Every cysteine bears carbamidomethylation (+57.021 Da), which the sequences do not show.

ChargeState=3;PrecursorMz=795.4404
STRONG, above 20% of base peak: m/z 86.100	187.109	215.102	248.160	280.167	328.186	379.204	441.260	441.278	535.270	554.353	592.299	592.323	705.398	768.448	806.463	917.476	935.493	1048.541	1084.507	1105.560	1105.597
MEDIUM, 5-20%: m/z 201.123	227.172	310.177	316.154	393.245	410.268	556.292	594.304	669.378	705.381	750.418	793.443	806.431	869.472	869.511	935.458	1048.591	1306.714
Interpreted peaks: 248.160: y2, 379.204: y3, 592.323: y6, 705.398: y7, 806.431: y8, 935.493: y9, 1048.591: y10, 1105.597: y11, 215.102: b2, 328.186: b3, 441.278: b4, 554.353: b5, 669.378: b6, 768.448: b7, 869.511: b8, 917.476: y9-H2O, 310.177: b3-H2O, 187.109: a2, 201.123: int. VT, 316.154: int. DVT
ID: DVLLLDVTPLSLGIETLGGVMTK
Match confidence: high, 99%
Modifications: none; Elemental formula: C107H186N24O34S; Theoretical neutral mass: 2383.3284 Da; Explained intensity: 63%; Cleavages seen: 15 of 22; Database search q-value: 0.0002

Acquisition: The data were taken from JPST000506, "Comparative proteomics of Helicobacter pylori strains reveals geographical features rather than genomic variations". Sample details: organism: Helicobacter pylori. The enzyme used for digestion was trypsin.